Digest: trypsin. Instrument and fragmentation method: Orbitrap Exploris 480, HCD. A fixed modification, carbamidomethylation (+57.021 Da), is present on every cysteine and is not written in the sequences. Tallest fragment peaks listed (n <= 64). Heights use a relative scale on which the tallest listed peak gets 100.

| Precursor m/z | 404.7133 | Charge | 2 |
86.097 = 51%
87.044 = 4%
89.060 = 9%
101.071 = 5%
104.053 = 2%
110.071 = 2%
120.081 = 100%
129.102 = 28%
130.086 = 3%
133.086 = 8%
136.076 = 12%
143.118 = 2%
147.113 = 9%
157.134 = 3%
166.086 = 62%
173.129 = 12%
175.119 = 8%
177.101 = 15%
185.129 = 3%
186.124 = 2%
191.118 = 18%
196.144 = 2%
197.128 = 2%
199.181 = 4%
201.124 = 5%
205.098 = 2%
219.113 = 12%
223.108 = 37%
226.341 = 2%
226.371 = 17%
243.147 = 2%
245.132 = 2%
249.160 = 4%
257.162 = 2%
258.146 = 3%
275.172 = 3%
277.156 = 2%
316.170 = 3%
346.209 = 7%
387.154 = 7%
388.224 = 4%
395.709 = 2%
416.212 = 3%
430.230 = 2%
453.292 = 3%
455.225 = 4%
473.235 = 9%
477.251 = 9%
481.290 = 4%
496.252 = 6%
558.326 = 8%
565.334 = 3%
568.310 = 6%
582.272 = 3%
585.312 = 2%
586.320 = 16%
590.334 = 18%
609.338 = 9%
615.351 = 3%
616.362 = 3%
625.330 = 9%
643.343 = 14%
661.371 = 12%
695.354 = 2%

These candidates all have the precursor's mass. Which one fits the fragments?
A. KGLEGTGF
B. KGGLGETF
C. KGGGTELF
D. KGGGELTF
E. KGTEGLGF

It is E, KGTEGLGF. Counting the matched b and y ions gives 5 for A, 4 for B, 4 for C, 4 for D and 7 for E.

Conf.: 98%
Peak identities: y1 (166.09); y2 (223.11); b2 (186.12); b4 (416.21); b5 (473.24); b6 (586.32); b7 (643.34); y2-H2O (205.10); b5-H2O (455.23); b6-H2O (568.31); b7-H2O (625.33); a6 (558.33); a7 (615.35); prec-H2O²⁺ (395.71); imm. L/I (86.10); imm. F (120.08)